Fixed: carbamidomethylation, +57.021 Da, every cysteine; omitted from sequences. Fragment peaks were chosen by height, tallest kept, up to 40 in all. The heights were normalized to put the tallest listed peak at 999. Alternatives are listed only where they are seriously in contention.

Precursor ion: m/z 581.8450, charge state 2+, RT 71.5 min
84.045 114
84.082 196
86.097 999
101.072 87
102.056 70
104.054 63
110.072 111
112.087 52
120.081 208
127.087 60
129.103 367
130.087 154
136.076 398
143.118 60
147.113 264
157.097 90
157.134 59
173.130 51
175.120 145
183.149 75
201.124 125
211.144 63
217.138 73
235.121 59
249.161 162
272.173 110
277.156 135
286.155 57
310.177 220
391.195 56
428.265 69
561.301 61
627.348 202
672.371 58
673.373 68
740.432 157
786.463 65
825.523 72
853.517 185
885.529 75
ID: RELLDLLYK
P(correct): 0.99
Formula: C54H91N13O15 | Theoretical neutral mass: 1161.6758 Da | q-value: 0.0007 | From protein: Adenosine deaminase (ADA, P00813) | Organism: Homo sapiens | Observed mass: 1161.675 Da | Order not fixed by the main ion series: R1-E2, L3-D5
Peaks accounted for: y1 at 147.113; y2 at 310.177; b2 at 286.155; b5 at 627.348; b6 at 740.432; b7 at 853.517; y1-H2O at 129.103; y1-NH3 at 130.087; a7 at 825.523; internal-LY-CO at 249.161; internal-LY at 277.156; Imm-E-H2O at 84.045; Imm-K-NH3 at 84.082; Imm-L/I at 86.097; Imm-E at 102.056; Imm-R-NH3 at 112.087; Imm-Y at 136.076

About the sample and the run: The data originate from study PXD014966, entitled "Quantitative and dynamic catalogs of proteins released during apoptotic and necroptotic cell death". The sample material stems from Homo sapiens. Sample conditions: time: 1 h; method: label-free. The protease here was trypsin. Precursors were fragmented using HCD.